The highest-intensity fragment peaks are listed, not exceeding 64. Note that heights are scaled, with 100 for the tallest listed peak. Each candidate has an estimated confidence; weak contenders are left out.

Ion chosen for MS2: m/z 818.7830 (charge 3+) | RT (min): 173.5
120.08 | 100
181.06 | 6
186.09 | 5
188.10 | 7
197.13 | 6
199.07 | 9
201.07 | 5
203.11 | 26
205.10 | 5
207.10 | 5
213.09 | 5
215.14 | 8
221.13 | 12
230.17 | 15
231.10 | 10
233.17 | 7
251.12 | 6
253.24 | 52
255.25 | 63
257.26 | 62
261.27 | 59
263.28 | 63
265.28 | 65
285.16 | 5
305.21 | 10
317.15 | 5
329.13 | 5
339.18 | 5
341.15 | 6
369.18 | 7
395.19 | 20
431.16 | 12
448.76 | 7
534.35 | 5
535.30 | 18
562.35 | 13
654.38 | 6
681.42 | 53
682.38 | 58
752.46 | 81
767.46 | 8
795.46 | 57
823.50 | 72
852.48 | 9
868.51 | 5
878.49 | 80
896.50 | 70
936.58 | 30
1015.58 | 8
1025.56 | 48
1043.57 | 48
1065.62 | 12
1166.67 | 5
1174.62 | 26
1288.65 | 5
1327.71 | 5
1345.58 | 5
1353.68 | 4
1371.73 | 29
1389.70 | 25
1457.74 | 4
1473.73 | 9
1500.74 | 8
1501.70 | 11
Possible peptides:
- (tmtpro)-TEFLTFMNTELAAFT(-h2o)K(tmtpro) (fairly confident)
Formula: C102[13C]14H178N20[15N]4O31S; Error: +4.5 ppm; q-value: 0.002; Measured neutral mass: 2453.327 Da
What each peak is: 534.35 -> y2 | 681.42 -> y3 | 752.46 -> y4 | 823.50 -> y5 | 936.58 -> y6 | 1065.62 -> y7 | 1166.67 -> y8 | 535.30 -> b2 | 682.38 -> b3 | 795.46 -> b4 | 896.50 -> b5 | 1043.57 -> b6 | 1174.62 -> b7 | 1288.65 -> b8 | 1389.70 -> b9 | 878.49 -> b5-H2O | 1025.56 -> b6-H2O | 1500.74 -> b10-H2O | 654.38 -> a3 | 767.46 -> a4 | 868.51 -> a5 | 1015.58 -> a6 | 197.13 -> int LT-H2O | 215.14 -> int LT | 120.08 -> immonium F | 305.21 -> tag ion

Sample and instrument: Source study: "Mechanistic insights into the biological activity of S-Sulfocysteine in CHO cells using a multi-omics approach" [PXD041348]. The biological material was derived from Cricetulus griseus. The sample: run type: fraction series; strain: CHO-K1 GS; material: cells; extract: tryptic peptides, high pH reversed-phase fraction; fraction: fraction 4. Cleaved with trypsin. The data come from timsTOF Pro.